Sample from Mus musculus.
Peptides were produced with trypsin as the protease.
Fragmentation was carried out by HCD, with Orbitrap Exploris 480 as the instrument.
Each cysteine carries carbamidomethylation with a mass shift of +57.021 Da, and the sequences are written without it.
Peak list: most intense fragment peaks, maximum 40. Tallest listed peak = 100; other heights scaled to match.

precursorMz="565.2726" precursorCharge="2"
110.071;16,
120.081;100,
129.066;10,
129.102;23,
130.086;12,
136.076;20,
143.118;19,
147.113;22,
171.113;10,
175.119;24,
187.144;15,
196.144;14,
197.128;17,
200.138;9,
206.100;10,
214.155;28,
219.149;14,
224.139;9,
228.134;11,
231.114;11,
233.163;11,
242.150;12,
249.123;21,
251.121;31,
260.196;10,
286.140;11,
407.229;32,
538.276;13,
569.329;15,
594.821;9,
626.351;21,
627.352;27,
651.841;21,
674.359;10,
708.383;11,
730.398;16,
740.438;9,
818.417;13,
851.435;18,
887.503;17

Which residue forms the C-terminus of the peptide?
Lysine (K).

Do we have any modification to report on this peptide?
No, none to report.

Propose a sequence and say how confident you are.
MFLEAMPYK
Chance of being right: 0.99

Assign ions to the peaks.
147.11 y_1, 407.23 y_3, 538.28 y_4, 851.44 y_7, 129.10 y_1-H2O, 130.09 y_1-NH3, 251.12 a_2, 120.08 F immonium, 136.08 Y immonium

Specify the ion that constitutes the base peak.
m/z 120.081, ion F immonium, the immonium ion of phenylalanine.

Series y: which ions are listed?
y1, y3, y4 and y7.